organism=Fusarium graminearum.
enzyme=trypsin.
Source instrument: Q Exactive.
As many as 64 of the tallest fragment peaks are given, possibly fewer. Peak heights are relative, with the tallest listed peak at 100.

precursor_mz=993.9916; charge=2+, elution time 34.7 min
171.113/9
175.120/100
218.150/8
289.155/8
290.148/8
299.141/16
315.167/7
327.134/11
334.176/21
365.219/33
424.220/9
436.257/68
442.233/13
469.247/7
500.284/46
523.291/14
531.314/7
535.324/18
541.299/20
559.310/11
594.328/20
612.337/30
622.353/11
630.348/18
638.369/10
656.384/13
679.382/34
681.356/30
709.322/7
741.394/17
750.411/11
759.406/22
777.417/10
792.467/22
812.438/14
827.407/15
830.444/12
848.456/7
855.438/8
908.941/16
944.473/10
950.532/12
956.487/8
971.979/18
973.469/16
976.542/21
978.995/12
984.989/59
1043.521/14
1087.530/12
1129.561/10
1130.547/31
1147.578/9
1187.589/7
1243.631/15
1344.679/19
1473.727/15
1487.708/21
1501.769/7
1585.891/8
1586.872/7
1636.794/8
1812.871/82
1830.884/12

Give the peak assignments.
y1 at 175.120; y2 at 290.148; y4 at 500.284; y5 at 656.384; y10 at 1147.578; y12 2+ at 681.356; y14 2+ at 827.407; y15 2+ at 908.941; b2 at 171.113; b3 at 334.176; b13 at 1487.708; b16 at 1812.871; y5-H2O at 638.369; y7-NH3 at 855.438; y8-NH3 at 956.487; y9-NH3 at 1043.521; y10-H2O at 1129.561; y10-NH3 at 1130.547; y11-NH3 at 1243.631; y12-NH3 at 1344.679; y13-NH3 at 1473.727; y14-NH3 at 1636.794; b6-H2O at 709.322; precursor-H2O 2+ at 984.989; int. YY-CO at 299.141; int. YY at 327.134

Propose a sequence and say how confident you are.
VAYYETLSSTSERPIDR [0.99]

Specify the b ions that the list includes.
b2, b3, b13 and b16.

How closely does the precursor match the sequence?
The theoretical m/z is 993.9920, which gives an error of -0.4 ppm.

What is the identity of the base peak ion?
You are looking at y1 at m/z 175.120, which corresponds to the last residue (R), charge 1+.